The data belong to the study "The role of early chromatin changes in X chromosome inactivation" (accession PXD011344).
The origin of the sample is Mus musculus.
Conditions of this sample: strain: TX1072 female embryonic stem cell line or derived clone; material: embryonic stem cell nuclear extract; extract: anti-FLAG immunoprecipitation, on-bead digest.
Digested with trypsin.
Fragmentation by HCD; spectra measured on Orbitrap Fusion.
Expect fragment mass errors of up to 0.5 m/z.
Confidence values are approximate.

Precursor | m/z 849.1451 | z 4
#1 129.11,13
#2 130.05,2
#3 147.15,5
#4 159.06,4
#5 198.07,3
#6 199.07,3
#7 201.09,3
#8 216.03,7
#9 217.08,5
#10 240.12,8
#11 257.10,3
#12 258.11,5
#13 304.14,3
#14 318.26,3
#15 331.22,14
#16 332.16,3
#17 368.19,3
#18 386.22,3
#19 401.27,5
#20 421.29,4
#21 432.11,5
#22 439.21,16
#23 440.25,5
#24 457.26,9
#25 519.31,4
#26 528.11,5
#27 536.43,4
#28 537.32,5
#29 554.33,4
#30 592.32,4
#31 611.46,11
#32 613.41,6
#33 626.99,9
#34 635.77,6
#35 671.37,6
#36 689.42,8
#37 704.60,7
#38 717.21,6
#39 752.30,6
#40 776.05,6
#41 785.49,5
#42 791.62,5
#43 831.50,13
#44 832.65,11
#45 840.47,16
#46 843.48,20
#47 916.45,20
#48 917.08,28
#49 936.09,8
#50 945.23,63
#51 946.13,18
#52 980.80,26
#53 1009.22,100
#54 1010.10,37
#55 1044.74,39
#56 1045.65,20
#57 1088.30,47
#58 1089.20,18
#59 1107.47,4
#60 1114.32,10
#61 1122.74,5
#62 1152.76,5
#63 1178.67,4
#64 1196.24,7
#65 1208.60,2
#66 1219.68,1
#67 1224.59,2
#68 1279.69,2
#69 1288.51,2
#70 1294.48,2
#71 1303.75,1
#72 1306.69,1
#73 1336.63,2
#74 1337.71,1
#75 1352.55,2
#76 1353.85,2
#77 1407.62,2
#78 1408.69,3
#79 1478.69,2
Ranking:
- EQKAPC(+31.99)VSESQSAGAGPANAATQGKEGPYSEPSK: probable
Chemical formula: C139H221N41O56S
Calculated mass: 3392.5427 Da
Error: +2.5 ppm
Matched intensity: 54%
Bond coverage: 15 of 33
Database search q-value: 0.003
Protein's organism: Mus musculus
Measured neutral mass: 3392.551 Da
Residues the ladder does not order: E1-Q2, C6-S8, E9-Q11, S12-A13, P17-A20, T22-Q23, G24-E31, P32-S33
What each peak is: 147.15 -> y1 +K, 331.22 -> y3 +PS, 1178.67 -> y11, 704.60 -> y13(2+) +TQ, 1478.69 -> y14 +A, 916.45 -> y18(2+), 611.46 -> y18(3+), 945.23 -> y19(2+) +G, 980.80 -> y20(2+) +A, 1009.22 -> y21(2+) +G, 1088.30 -> y23(2+) +SA, 840.47 -> y26(3+) +ESQ, 258.11 -> b2 +EQ, 386.22 -> b3 +K, 457.26 -> b4 +A, 554.33 -> b5 +P, 129.11 -> y1-H2O, 240.12 -> b2-H2O, 368.19 -> b3-H2O, 439.21 -> b4-H2O, 536.43 -> b5-H2O, 671.37 -> b6-H2O, 1044.74 -> y22(2+) or b22(2+)